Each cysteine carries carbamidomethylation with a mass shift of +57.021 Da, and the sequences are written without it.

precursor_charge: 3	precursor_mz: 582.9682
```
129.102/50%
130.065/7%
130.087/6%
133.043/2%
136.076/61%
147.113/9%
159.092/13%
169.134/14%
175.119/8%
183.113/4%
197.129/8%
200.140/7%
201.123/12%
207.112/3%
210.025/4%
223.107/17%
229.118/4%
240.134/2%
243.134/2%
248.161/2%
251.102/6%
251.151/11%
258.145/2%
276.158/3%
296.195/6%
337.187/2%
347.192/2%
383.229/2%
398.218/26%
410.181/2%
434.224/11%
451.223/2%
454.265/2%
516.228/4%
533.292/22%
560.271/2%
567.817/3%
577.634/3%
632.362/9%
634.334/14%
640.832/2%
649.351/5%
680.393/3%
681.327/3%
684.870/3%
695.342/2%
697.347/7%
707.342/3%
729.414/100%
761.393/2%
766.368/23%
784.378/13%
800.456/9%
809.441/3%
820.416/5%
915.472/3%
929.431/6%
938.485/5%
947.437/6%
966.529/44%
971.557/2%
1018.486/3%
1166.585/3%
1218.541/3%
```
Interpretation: IHFPMASYAPVVSAEK
Conf.: 99%
Could also be: none found
Modified residues: none | Formula: C81H123N19O22S | Precursor mass error: +1.0 ppm | Cleavages seen: 12 of 15 | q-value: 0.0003 | Neutral mass: 1745.883 Da | Order taken from the database: I1-H2, P4-A6
Fragment annotation:
```
129.102/50% y1-H2O
130.065/7% n/a
130.087/6% y1-NH3
133.043/2% n/a
136.076/61% Y immonium
147.113/9% y1
159.092/13% n/a
169.134/14% int PV-CO
175.119/8% n/a
183.113/4% n/a
197.129/8% int PV
200.140/7% n/a
201.123/12% n/a
207.112/3% n/a
210.025/4% n/a
223.107/17% int SY-CO
229.118/4% n/a
240.134/2% n/a
243.134/2% n/a
248.161/2% n/a
251.102/6% int SY
251.151/11% b2
258.145/2% y2-H2O
276.158/3% y2
296.195/6% int PVV
337.187/2% n/a
347.192/2% y3
383.229/2% int PVVS
398.218/26% b3
410.181/2% n/a
434.224/11% y4
451.223/2% n/a
454.265/2% int PVVSA
516.228/4% n/a
533.292/22% y5
560.271/2% n/a
567.817/3% n/a
577.634/3% n/a
632.362/9% y6
634.334/14% n/a
640.832/2% n/a
649.351/5% n/a
680.393/3% n/a
681.327/3% n/a
684.870/3% n/a
695.342/2% n/a
697.347/7% b6
707.342/3% n/a
729.414/100% y7
761.393/2% n/a
766.368/23% b7-H2O
784.378/13% b7
800.456/9% y8
809.441/3% n/a
820.416/5% n/a
915.472/3% n/a
929.431/6% b8-H2O
938.485/5% n/a
947.437/6% b8
966.529/44% n/a
971.557/2% n/a
1018.486/3% b9
1166.585/3% n/a
1218.541/3% n/a
```

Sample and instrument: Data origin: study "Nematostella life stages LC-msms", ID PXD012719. Source organism: Nematostella vectensis. Digestion: trypsin. Analysis was carried out on Q Exactive. These are deconvoluted peaks, so an ion of higher charge, the precursor included, can appear at its 1+ m/z.